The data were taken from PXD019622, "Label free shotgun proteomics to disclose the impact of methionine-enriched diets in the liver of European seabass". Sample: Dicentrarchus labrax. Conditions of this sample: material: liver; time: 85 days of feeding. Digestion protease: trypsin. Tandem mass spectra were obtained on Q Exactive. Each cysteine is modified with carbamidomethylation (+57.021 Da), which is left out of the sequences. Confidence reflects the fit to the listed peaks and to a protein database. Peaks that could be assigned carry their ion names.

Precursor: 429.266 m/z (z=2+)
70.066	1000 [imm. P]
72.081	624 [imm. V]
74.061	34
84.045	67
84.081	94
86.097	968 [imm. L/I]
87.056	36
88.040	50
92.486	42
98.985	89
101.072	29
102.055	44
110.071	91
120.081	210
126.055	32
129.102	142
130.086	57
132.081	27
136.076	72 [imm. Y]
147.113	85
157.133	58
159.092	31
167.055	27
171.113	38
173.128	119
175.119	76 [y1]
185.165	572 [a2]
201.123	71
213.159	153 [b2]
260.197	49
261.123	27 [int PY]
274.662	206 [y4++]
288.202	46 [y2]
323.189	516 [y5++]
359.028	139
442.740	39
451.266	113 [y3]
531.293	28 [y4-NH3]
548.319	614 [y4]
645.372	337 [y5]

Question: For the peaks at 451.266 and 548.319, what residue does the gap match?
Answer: A gap of 97.053 fits proline (P), residue mass 97.053.

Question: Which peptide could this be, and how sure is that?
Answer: VLPPYIR
Certainty: 98%

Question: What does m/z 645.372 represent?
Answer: Identity of m/z 645.372: y5 - the last 5 residues (PPYIR), charge 1+.

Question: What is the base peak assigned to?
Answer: The signal at m/z 70.066 is annotated imm. P: the immonium ion of proline.

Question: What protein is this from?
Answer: Nicotinamide phosphoribosyltransferase (nampt1, A0A8C4IQ94), residues 326 to 332.